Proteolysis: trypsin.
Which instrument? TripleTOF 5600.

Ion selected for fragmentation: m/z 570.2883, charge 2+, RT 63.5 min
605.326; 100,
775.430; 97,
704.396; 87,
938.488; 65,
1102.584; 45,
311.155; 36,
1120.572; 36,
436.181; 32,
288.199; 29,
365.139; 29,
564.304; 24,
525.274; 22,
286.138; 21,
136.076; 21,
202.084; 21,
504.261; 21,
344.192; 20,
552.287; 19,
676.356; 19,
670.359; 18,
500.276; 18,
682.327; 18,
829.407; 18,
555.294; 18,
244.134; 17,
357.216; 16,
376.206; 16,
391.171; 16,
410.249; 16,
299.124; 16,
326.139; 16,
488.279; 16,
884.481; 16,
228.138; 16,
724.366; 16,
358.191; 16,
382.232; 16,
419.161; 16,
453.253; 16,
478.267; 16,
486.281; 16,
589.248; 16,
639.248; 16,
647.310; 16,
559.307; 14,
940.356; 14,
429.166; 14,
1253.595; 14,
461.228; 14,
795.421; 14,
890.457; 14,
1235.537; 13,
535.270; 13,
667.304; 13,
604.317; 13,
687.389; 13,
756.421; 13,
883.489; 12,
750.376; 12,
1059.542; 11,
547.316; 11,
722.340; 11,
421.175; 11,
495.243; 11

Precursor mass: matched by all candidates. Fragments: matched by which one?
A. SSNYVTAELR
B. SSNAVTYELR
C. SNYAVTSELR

C.

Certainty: 99%
Ion assignments:
605.326: y(5)
775.430: y(7)
704.396: y(6)
938.488: y(8)
436.181: b(4)
288.199: y(2)
365.139: b(3)
136.076: imm(Y)
202.084: b(2)
344.192: y(6)-17^2+
419.161: b(4)-17